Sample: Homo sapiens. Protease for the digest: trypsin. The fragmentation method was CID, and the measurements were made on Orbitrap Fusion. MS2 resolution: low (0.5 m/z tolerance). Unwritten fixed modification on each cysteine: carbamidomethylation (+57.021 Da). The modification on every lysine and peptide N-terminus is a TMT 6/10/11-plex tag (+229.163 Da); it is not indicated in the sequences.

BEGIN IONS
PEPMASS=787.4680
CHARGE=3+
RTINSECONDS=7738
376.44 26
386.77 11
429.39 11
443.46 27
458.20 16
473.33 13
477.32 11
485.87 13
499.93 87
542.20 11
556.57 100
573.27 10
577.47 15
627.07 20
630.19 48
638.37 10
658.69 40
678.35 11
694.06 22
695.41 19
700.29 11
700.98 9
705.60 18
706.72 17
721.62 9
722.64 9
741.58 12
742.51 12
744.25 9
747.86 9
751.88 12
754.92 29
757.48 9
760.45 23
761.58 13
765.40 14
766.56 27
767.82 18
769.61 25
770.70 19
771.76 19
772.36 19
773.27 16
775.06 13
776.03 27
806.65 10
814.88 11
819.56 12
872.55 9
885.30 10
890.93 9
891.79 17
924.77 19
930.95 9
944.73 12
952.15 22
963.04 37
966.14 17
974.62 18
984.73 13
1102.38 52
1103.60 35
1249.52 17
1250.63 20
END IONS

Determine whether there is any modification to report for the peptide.
No, none to report.

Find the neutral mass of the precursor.
(m/z − 1.00728) × 3 = 2359.382 Da.

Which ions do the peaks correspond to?
* 386.77 = b3++
* 443.46 = b4++
* 458.20 = y4+
* 499.93 = b5++
* 556.57 = b6++
* 573.27 = y5+
* 630.19 = b7++
* 658.69 = b8++
* 694.06 = b9++
* 772.36 = b3+
* 952.15 = b13++
* 1102.38 = y10+
* 1249.52 = y11+

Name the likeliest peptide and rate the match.
KGQLLIFGATNWDLIGR (confidence 0.99)